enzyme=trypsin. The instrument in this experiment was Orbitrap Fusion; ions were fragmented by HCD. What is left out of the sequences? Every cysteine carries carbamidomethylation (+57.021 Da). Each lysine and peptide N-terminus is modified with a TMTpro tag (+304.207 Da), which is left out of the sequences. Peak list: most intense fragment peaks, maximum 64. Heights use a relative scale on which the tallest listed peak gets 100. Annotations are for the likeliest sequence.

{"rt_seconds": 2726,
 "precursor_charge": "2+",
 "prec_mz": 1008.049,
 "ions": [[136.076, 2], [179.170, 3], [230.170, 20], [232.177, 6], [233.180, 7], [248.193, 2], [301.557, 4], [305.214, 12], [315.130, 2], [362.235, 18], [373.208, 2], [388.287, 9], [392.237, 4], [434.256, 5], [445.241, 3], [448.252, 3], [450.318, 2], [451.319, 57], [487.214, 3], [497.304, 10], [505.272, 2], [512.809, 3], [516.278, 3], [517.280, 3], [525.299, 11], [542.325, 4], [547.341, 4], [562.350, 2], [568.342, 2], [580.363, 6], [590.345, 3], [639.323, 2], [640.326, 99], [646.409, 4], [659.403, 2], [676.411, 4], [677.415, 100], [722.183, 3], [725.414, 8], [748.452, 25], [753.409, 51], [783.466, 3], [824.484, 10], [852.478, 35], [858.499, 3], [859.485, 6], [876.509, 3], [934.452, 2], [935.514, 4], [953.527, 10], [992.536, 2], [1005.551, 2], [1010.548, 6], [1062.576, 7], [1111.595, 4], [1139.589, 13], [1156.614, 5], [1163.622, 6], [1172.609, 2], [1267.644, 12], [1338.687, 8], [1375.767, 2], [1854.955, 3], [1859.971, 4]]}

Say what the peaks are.
451.319 y1 +K | 580.363 y2 +E | 677.415 y3 +P | 748.452 y4 +A | 876.509 y5 +Q | 1005.551 y6 +E | 1062.576 y7 +G | 1163.622 y8 +T | 1375.767 y10 +LV | 362.235 b1 +G | 525.299 b2 +Y | 640.326 b3 +D | 753.409 b4 +L | 852.478 b5 +V | 953.527 b6 +T | 1010.548 b7 +G | 1139.589 b8 +E | 1267.644 b9 +Q | 1338.687 b10 +A | 562.350 y2-H2O | 659.403 y3-H2O | 858.499 y5-H2O | 859.485 y5-NH3 | 935.514 b6-H2O | 992.536 b7-H2O | 497.304 a2 | 725.414 a4 | 824.484 a5 | 1111.595 a8 | 315.130 int(GEQ) | 136.076 imm(Y) | 305.214 intact tag

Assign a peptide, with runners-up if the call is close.
GYDLVTGEQAPEK (prob. 0.99)

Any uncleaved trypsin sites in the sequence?
None were missed.